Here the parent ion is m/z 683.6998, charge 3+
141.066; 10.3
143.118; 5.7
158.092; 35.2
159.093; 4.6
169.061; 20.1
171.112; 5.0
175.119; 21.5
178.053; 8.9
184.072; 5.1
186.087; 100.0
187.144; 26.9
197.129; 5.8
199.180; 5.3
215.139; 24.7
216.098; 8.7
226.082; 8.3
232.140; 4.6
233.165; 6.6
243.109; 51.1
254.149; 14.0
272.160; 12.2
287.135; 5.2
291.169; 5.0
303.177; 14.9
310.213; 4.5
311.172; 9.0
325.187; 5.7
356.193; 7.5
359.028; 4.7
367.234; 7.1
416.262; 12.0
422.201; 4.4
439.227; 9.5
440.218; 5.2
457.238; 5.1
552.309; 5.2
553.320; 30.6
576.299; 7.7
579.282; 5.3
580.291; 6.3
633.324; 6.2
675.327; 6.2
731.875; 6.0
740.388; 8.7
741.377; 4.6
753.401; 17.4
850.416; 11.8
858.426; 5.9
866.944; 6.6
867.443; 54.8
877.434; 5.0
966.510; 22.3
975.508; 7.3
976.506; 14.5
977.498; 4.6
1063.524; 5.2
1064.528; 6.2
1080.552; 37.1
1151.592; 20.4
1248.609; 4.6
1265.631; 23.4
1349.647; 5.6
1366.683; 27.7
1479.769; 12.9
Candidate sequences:
1. NAGLTILTNANVNAEHIQR (confident, 99%)
PTMs: none | Elemental formula: C86H145N29O29 | Monoisotopic mass: 2048.0763 Da | Precursor mass error: +0.6 ppm | Intensity explained: 83% | Backbone bonds with an ion: 16 of 18 | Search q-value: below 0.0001 | Stretches of unproven order: N1-A2, A14-E15
Labelled peaks: 186.087 [b2], 867.443 [y7], 243.109 [b3], 1080.552 [y9], 158.092 [a2], 553.320 [y4], 1366.683 [y12], 187.144 [int. LT-28], 215.139 [int. LT], 1265.631 [y11], 966.510 [y8], 175.119 [y1], 1151.592 [y10], 169.061 [b2-17], 753.401 [y6], 303.177 [y2], 254.149 [int. GLT-18], 1479.769 [y13], 272.160 [int. GLT], 416.262 [y3], 850.416 [y7-17], 439.227 [b5-18], 216.098 [int. TN], 740.388 [y13^2+], 226.082 [b3-17], 576.299 [y10^2+], 356.193 [b4], 1064.528 [y9-17 M+1], 633.324 [y11^2+], 675.327 [y12-17^2+], 731.875 [y13-17^2+], 197.129 [int. LT-18], 143.118 [int. GL-28], 1349.647 [y12-17], 440.218 [b5-17], 552.309 [b6-18], 1063.524 [y9-17], 287.135 [int. TNA], 457.238 [b5], 171.112 [int. GL], 1248.609 [y11-17]

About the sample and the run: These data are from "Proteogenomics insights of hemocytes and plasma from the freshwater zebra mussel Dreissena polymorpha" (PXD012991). The sample was prepared from Dreissena polymorpha. Proteogenomic study of zebra mussel hemolymph combining RNA-seq-derived protein databases with shotgun proteomics to discover immune proteins in hemocytes and plasma. Four hemolymph-derived protein samples were analysed. Proteolytic enzyme: trypsin. The instrument in this experiment was Q Exactive.